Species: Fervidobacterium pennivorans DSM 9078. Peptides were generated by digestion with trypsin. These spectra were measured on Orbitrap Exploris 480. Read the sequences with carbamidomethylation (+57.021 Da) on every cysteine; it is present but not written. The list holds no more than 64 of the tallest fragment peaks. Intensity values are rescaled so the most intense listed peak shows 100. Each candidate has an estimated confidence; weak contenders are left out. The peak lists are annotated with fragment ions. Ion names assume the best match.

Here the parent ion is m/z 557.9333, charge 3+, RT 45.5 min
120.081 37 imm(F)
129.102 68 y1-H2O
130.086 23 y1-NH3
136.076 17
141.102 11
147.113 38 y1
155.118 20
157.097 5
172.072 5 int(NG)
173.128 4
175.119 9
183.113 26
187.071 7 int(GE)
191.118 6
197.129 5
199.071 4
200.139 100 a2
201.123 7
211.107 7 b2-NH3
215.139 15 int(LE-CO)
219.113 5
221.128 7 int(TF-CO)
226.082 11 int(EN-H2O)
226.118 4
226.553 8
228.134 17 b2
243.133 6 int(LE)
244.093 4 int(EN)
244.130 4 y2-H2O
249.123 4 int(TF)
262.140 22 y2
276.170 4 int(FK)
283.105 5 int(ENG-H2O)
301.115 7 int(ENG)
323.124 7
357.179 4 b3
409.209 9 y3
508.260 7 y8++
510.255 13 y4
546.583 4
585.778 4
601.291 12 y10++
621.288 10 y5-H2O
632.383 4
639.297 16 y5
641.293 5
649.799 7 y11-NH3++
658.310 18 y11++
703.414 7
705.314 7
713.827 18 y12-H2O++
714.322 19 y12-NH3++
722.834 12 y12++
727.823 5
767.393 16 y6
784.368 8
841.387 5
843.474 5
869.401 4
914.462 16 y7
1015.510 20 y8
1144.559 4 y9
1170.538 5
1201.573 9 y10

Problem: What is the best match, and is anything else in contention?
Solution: NLENGETFKETFDK
Chance of being right: 99%

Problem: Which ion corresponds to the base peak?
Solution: Assignment for m/z 200.139: a2, i.e. the first 2 residues (NL), charge 1+, minus CO.

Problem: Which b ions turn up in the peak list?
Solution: b2 and b3.